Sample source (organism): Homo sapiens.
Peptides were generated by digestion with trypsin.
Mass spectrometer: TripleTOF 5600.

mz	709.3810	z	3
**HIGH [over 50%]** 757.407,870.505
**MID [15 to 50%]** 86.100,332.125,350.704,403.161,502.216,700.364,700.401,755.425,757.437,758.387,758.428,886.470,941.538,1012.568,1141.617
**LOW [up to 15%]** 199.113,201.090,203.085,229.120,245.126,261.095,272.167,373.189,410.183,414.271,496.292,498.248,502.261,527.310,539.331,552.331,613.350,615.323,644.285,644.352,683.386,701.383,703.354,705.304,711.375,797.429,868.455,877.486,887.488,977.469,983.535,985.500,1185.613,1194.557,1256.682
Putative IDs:
1. AMEAVLTGLVEAALGPEVLSR (high, 99%)
Chemical formula: C93H160N24O30S | Error: -11.3 ppm | Explained intensity: 45% | Bond coverage: 11 of 20 | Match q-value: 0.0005 | Protein: Telomere length regulation protein TEL2 homolog (TELO2, Q9Y4R8) | Protein positions: 263-283 | Order not shown by the fragments: A1-M2, V5-L6, T7-L9, P16-R21
Fragment ions:
203.085 → b2
245.126 → y2-NH3
332.125 → b3
350.704 → y6^2
403.161 → b4
615.323 → b6
683.386 → y6-NH3
700.401 → y6
757.407 → y7
868.455 → b9-H2O
870.505 → y8
886.470 → b9
941.538 → y9
1012.568 → y10
1141.617 → y11
1185.613 → b12